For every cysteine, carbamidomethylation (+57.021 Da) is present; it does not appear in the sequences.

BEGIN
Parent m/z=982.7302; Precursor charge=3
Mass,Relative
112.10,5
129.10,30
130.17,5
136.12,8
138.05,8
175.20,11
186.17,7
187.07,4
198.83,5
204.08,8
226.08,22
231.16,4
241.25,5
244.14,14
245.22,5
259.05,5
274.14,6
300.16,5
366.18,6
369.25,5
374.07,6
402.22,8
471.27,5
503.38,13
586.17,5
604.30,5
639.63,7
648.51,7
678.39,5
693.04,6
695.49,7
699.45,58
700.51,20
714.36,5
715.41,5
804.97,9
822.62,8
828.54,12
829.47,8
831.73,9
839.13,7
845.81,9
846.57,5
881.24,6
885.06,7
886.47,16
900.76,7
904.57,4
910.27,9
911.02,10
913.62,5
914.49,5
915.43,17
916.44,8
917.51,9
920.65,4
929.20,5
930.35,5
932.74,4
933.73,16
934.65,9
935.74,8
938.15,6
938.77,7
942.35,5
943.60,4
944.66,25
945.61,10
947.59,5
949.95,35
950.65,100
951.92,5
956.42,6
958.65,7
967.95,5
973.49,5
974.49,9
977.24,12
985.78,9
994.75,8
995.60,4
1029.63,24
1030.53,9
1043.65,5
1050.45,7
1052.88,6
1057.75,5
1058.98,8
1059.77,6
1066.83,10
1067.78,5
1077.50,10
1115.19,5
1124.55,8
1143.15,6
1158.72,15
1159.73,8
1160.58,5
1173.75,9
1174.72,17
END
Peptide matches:
#1 KDEETEESEYDS(ph)EHENSEPVTNIR (98%)
Modified residues: phosphorylation on S12; Formula: C116H177N32O56P; Calculated monoisotopic mass: 2945.1724 Da; Precursor mass error: -1.2 ppm; Bonds covered: 10 of 23; Protein: Pericentriolar material 1 protein (PCM1, Q15154); Location: 526-549; Species: Homo sapiens; Order not fixed by the main ion series: K1-D2, E3-E7, S8-E9, Y10-H14, P19-V20, T21-I23
Fragment ions: immonium Y at 136.12, y1+ at 175.20, b2+ at 244.14, y4+ at 503.38, y6+ at 699.45, y6+ iso1 at 700.51, b6-H2O+ at 714.36, y14-H3PO4++ at 804.97, y7+ at 828.54, y7+ iso1 at 829.47, b14-H3PO4++ at 845.81, b15-H3PO4++ at 910.27, y8+ at 915.43, y8+ iso1 at 916.44, precursor-H3PO4+++ at 949.95, y17-H3PO4++ at 994.75, y9+ at 1029.63, y9+ iso1 at 1030.53, y17++ at 1043.65, y18-H3PO4++ at 1058.98, b9+ at 1077.50, y10+ at 1158.72, y10+ iso1 at 1159.73, b20-H3PO4++ at 1173.75

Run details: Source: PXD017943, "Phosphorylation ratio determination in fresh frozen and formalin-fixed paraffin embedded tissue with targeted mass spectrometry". Source organism: Homo sapiens. Sample conditions: material: fresh frozen brain tissue; clinical group: normal brain. Measurements were performed with Orbitrap Fusion Lumos as the instrument. Fragment masses are of low resolution, good to about 0.5 m/z.